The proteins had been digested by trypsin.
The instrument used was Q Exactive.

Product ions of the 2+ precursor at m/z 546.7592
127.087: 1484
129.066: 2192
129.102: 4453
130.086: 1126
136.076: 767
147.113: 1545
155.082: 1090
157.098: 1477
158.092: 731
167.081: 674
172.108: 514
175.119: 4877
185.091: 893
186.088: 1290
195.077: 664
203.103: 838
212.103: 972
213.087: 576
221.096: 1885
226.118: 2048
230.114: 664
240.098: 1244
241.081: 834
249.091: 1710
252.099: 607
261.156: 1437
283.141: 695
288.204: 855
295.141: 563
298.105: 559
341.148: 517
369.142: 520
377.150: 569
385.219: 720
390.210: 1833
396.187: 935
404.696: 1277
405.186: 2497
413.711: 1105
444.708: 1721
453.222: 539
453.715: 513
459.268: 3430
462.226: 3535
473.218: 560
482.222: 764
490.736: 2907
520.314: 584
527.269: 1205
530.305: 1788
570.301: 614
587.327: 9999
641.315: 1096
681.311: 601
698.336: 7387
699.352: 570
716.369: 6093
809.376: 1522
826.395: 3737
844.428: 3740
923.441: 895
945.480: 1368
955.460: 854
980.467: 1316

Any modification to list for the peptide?
Yes: oxidation on M1.

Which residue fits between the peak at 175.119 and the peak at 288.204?
A difference of 113.085 is observed; it matches leucine or isoleucine (L/I), residue mass 113.084.

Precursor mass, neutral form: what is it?
Neutral mass = 2 × (m/z − 1.00728) = 1091.504 Da.

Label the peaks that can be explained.
175.119 y1 +R
288.204 y2 +I
459.268 y4 +GN
530.305 y5 +A
587.327 y6 +G
716.369 y7 +E
844.428 y8 +Q
945.480 y9 +T
249.091 b2 +M[+15.9949]T
377.150 b3 +Q
158.092 y1-NH3
385.219 y3-NH3
570.301 y6-NH3
413.711 y8-H2O++
185.091 b2-CH4SO
221.096 a2
186.088 internal-GAG

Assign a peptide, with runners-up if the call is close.
M[+15.9949]TQEGAGNIR
Confidence: confident